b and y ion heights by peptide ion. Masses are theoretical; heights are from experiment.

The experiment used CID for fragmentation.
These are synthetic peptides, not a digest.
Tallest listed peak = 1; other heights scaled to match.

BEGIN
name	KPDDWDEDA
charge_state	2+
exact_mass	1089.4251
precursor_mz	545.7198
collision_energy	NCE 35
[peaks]
• 205.082 → 0.19 "y(2)",
• 226.155 → 0.05 "b(2)",
• 228.608 → 0.03 "b(4)++",
• 334.124 → 0.04 "y(3)",
• 341.182 → 0.04 "b(3)",
• 379.161 → 0.04 "b(6)++",
• 443.682 → 0.15 "b(7)++",
• 449.151 → 0.09 "y(4)",
• 456.209 → 0.13 "b(4)",
• 501.196 → 1.00 "b(8)++",
• 635.231 → 0.08 "y(5)",
• 642.288 → 0.25 "b(5)",
• 750.258 → 0.04 "y(6)",
• 757.315 → 0.31 "b(6)",
• 865.285 → 0.01 "y(7)",
• 886.358 → 0.65 "b(7)",
• 962.337 → 0.03 "y(8)",
• 1001.385 → 0.29 "b(8)"
END

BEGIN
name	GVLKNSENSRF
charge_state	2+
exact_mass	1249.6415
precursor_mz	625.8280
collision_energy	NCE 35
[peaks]
• 270.181 → 0.03 "b(3)",
• 322.187 → 0.02 "y(2)",
• 398.276 → 0.03 "b(4)",
• 409.219 → 0.05 "y(3)",
• 465.238 → 0.02 "b(9)++",
• 491.241 → 0.30 "y(8)++",
• 512.319 → 0.09 "b(5)",
• 523.262 → 0.14 "y(4)",
• 543.289 → 0.50 "b(10)++",
• 547.783 → 0.56 "y(9)++",
• 597.317 → 0.05 "y(10)++",
• 599.351 → 0.13 "b(6)",
• 652.305 → 0.08 "y(5)",
• 728.394 → 0.07 "b(7)",
• 739.337 → 0.32 "y(6)",
• 842.437 → 0.02 "b(8)",
• 853.380 → 1.00 "y(7)",
• 929.469 → 0.02 "b(9)",
• 981.475 → 0.17 "y(8)",
• 1094.559 → 0.06 "y(9)"
END

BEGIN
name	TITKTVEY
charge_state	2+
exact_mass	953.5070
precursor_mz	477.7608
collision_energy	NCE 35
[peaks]
• 182.081 → 0.19 "y(1)",
• 215.139 → 0.26 "b(2)",
• 311.124 → 0.03 "y(2)",
• 316.187 → 0.03 "b(3)",
• 387.224 → 0.12 "b(7)++",
• 427.237 → 0.01 "y(7)++",
• 511.240 → 0.02 "y(4)",
• 545.329 → 0.01 "b(5)",
• 639.335 → 0.03 "y(5)",
• 644.398 → 0.06 "b(6)",
• 740.383 → 1.00 "y(6)",
• 773.440 → 0.29 "b(7)"
END

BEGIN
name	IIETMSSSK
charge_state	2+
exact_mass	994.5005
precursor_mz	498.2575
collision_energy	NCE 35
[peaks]
• 227.175 → 0.25 "b(2)",
• 234.145 → 0.01 "y(2)",
• 321.177 → 0.02 "y(3)",
• 356.218 → 0.05 "b(3)",
• 385.173 → 0.01 "y(7)++",
• 408.209 → 0.05 "y(4)",
• 441.715 → 0.02 "y(8)++",
• 457.266 → 0.04 "b(4)",
• 539.249 → 0.04 "y(5)",
• 588.306 → 0.03 "b(5)",
• 640.297 → 0.15 "y(6)",
• 675.338 → 0.01 "b(6)",
• 762.370 → 0.01 "b(7)",
• 769.340 → 1.00 "y(7)",
• 849.402 → 0.02 "b(8)",
• 882.424 → 0.05 "y(8)"
END

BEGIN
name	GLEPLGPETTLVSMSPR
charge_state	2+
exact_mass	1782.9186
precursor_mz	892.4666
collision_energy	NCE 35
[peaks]
• 272.172 → 0.01 "y(2)",
• 359.204 → 0.05 "y(3)",
• 490.244 → 0.02 "y(4)",
• 510.292 → 0.02 "b(5)",
• 567.314 → 0.06 "b(6)",
• 577.276 → 0.07 "y(5)",
• 637.824 → 0.01 "y(12)++",
• 676.345 → 0.03 "y(6)",
• 742.893 → 1.00 "y(14)++",
• 789.429 → 0.02 "y(7)",
• 807.414 → 0.08 "y(15)++",
• 991.524 → 0.02 "y(9)",
• 995.504 → 0.01 "b(10)",
• 1108.589 → 0.02 "b(11)",
• 1207.657 → 0.04 "b(12)",
• 1217.620 → 0.16 "y(11)",
• 1274.641 → 0.08 "y(12)",
• 1294.689 → 0.01 "b(13)",
• 1425.729 → 0.06 "b(14)",
• 1484.778 → 0.03 "y(14)",
• 1512.761 → 0.02 "b(15)"
END

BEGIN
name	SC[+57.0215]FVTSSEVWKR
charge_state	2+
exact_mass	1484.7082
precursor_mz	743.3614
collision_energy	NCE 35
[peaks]
• 248.070 → 0.09 "b(2)",
• 303.214 → 0.04 "y(2)",
• 395.138 → 0.27 "b(3)",
• 446.238 → 0.01 "y(7)++",
• 489.293 → 0.18 "y(3)",
• 494.207 → 0.07 "b(4)",
• 496.762 → 0.05 "y(8)++",
• 546.296 → 0.07 "y(9)++",
• 588.362 → 0.16 "y(4)",
• 595.254 → 0.04 "b(5)",
• 619.830 → 0.38 "y(10)++",
• 656.306 → 0.02 "b(11)++",
• 682.286 → 0.02 "b(6)",
• 699.845 → 0.10 "y(11)++",
• 717.404 → 0.13 "y(5)",
• 769.319 → 0.01 "b(7)",
• 804.436 → 0.23 "y(6)",
• 891.468 → 0.51 "y(7)",
• 898.361 → 0.03 "b(8)",
• 992.516 → 1.00 "y(8)",
• 997.430 → 0.04 "b(9)",
• 1091.584 → 0.37 "y(9)",
• 1183.509 → 0.03 "b(10)",
• 1238.653 → 0.23 "y(10)",
• 1311.604 → 0.03 "b(11)"
END

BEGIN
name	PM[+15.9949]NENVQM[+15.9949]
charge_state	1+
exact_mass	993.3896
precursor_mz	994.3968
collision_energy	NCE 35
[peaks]
• 294.112 → 0.01 "y(2)",
• 359.138 → 0.13 "b(3)",
• 488.181 → 0.59 "b(4)",
• 507.223 → 0.16 "y(4)",
• 602.224 → 0.39 "b(5)",
• 636.266 → 0.05 "y(5)",
• 701.292 → 0.95 "b(6)",
• 750.309 → 0.07 "y(6)",
• 829.351 → 1.00 "b(7)",
• 897.344 → 0.02 "y(7)"
END

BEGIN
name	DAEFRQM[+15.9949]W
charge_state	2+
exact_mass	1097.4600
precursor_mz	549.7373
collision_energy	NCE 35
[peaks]
• 187.071 → 0.23 "b(2)",
• 205.097 → 0.42 "y(1)",
• 316.114 → 0.42 "b(3)",
• 352.133 → 0.26 "y(2)",
• 374.175 → 0.03 "b(6)++",
• 392.184 → 0.09 "y(5)++",
• 447.692 → 0.68 "b(7)++",
• 456.705 → 0.71 "y(6)++",
• 463.182 → 0.30 "b(4)",
• 480.191 → 0.19 "y(3)",
• 492.224 → 0.12 "y(7)++",
• 619.283 → 0.35 "b(5)",
• 636.292 → 0.57 "y(4)",
• 747.342 → 0.34 "b(6)",
• 783.361 → 1.00 "y(5)",
• 894.377 → 0.88 "b(7)",
• 912.403 → 0.25 "y(6)"
END

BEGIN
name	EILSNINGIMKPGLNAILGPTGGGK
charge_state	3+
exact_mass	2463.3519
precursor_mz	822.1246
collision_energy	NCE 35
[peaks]
• 243.134 → 0.02 "b(2)",
• 356.218 → 0.02 "b(3)",
• 400.237 → 0.03 "y(9)++",
• 443.250 → 0.02 "b(4)",
• 492.777 → 0.02 "y(11)++",
• 516.278 → 0.20 "y(6)",
• 549.319 → 0.02 "y(12)++",
• 557.293 → 0.04 "b(5)",
• 573.299 → 0.90 "y(7)",
• 607.334 → 0.01 "b(11)++",
• 626.356 → 0.24 "y(14)++",
• 670.377 → 0.12 "b(6)",
• 686.383 → 0.63 "y(8)",
• 690.404 → 0.49 "y(15)++",
• 755.924 → 0.65 "y(16)++",
• 784.420 → 0.04 "b(7)",
• 797.935 → 0.05 "b(15)++",
• 799.467 → 0.30 "y(9)",
• 812.466 → 0.10 "y(17)++",
• 833.453 → 0.07 "b(16)++",
• 841.441 → 0.38 "b(8)",
• 870.504 → 0.09 "y(10)",
• 889.995 → 0.18 "b(17)++",
• 897.998 → 1.00 "y(19)++",
• 946.537 → 0.23 "b(18)++",
• 954.525 → 0.44 "b(9)",
• 975.048 → 0.08 "b(19)++",
• 984.547 → 0.10 "y(11)",
• 1011.562 → 0.25 "y(21)++",
• 1055.078 → 0.40 "y(22)++",
• 1085.566 → 0.12 "b(10)",
• 1097.631 → 0.01 "y(12)",
• 1102.609 → 0.02 "b(22)++",
• 1111.620 → 0.37 "y(23)++",
• 1168.162 → 0.02 "y(24)++",
• 1213.661 → 0.10 "b(11)",
• 1251.706 → 0.09 "y(14)",
• 1310.714 → 0.02 "b(12)"
END

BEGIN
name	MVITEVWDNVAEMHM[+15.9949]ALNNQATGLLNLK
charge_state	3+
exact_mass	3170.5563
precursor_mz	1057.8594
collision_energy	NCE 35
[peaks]
• 344.200 → 0.02 "b(3)",
• 374.240 → 0.04 "y(3)",
• 415.261 → 0.01 "y(8)++",
• 445.248 → 0.04 "b(4)",
• 487.324 → 0.05 "y(4)",
• 536.311 → 0.02 "y(10)++",
• 574.291 → 0.06 "b(5)",
• 593.333 → 0.02 "y(11)++",
• 600.408 → 0.02 "y(5)",
• 649.875 → 0.01 "y(12)++",
• 657.429 → 0.07 "y(6)",
• 673.359 → 0.11 "b(6)",
• 685.394 → 0.02 "y(13)++",
• 758.477 → 0.12 "y(7)",
• 827.441 → 0.09 "y(15)++",
• 828.381 → 0.07 "b(14)++",
• 829.514 → 0.09 "y(8)",
• 859.438 → 0.10 "b(7)",
• 892.961 → 0.16 "y(16)++",
• 901.899 → 0.02 "b(15)++",
• 937.418 → 0.09 "b(16)++",
• 957.573 → 0.27 "y(9)",
• 974.465 → 0.07 "b(8)",
• 993.001 → 0.15 "y(18)++",
• 993.960 → 0.27 "b(17)++",
• 1042.535 → 0.08 "y(19)++",
• 1071.616 → 0.06 "y(10)",
• 1088.508 → 0.02 "b(9)",
• 1099.556 → 0.24 "y(20)++",
• 1108.003 → 0.02 "b(19)++",
• 1157.070 → 0.44 "y(21)++",
• 1172.032 → 0.08 "b(20)++",
• 1185.659 → 0.14 "y(11)",
• 1187.577 → 0.11 "b(10)",
• 1207.551 → 0.08 "b(21)++",
• 1250.110 → 1.00 "y(22)++",
• 1258.614 → 0.15 "b(11)",
• 1286.585 → 0.07 "b(23)++",
• 1298.743 → 0.07 "y(12)",
• 1343.127 → 0.04 "b(24)++",
• 1364.165 → 0.24 "y(24)++",
• 1369.780 → 0.07 "y(13)",
• 1387.656 → 0.08 "b(12)",
• 1399.669 → 0.05 "b(25)++",
• 1414.689 → 0.44 "y(25)++",
• 1456.691 → 0.05 "b(26)++",
• 1471.231 → 0.24 "y(26)++",
• 1513.233 → 0.02 "b(27)++",
• 1516.815 → 0.03 "y(14)",
• 1518.697 → 0.03 "b(13)",
• 1520.765 → 0.02 "y(27)++",
• 1873.828 → 0.02 "b(16)"
END

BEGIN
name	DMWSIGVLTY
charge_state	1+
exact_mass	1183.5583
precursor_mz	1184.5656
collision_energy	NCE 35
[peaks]
• 433.154 → 0.03 "b(3)",
• 520.186 → 0.02 "b(4)",
• 552.303 → 0.02 "y(5)",
• 633.270 → 0.10 "b(5)",
• 665.387 → 0.10 "y(6)",
• 690.292 → 0.08 "b(6)",
• 752.419 → 0.09 "y(7)",
• 789.360 → 0.48 "b(7)",
• 902.444 → 0.51 "b(8)",
• 938.498 → 0.08 "y(8)",
• 1003.492 → 1.00 "b(9)",
• 1069.539 → 0.01 "y(9)"
END

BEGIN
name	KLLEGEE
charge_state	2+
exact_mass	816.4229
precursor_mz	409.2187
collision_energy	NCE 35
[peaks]
• 148.060 → 0.46 "y(1)",
• 242.186 → 0.12 "b(2)",
• 242.660 → 0.02 "b(4)++",
• 277.103 → 0.03 "y(2)",
• 334.124 → 0.41 "y(3)",
• 335.692 → 0.08 "b(6)++",
• 355.270 → 0.69 "b(3)",
• 463.167 → 0.55 "y(4)",
• 484.313 → 0.66 "b(4)",
• 541.334 → 0.06 "b(5)",
• 576.251 → 0.17 "y(5)",
• 670.377 → 1.00 "b(6)",
• 689.335 → 0.01 "y(6)"
END

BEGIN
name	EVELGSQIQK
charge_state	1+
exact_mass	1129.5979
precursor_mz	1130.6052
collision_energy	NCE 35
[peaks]
• 358.161 → 0.07 "b(3)",
• 388.255 → 0.16 "y(3)",
• 471.245 → 0.09 "b(4)",
• 516.314 → 0.18 "y(4)",
• 528.266 → 0.06 "b(5)",
• 603.346 → 0.21 "y(5)",
• 615.298 → 0.09 "b(6)",
• 660.367 → 0.56 "y(6)",
• 743.357 → 0.43 "b(7)",
• 773.452 → 1.00 "y(7)",
• 856.441 → 0.54 "b(8)",
• 902.494 → 0.65 "y(8)",
• 984.500 → 0.17 "b(9)",
• 1001.563 → 0.30 "y(9)"
END

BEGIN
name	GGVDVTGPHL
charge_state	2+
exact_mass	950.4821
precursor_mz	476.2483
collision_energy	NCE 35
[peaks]
• 214.119 → 0.10 "b(3)",
• 269.161 → 0.04 "y(2)",
• 329.146 → 0.17 "b(4)",
• 366.214 → 0.10 "y(3)",
• 410.701 → 0.10 "b(9)++",
• 419.227 → 0.16 "y(8)++",
• 423.235 → 0.82 "y(4)",
• 428.214 → 0.65 "b(5)",
• 447.738 → 0.01 "y(9)++",
• 524.283 → 1.00 "y(5)",
• 529.262 → 0.41 "b(6)",
• 586.283 → 0.06 "b(7)",
• 623.351 → 0.20 "y(6)",
• 738.378 → 0.42 "y(7)",
• 820.395 → 0.01 "b(9)"
END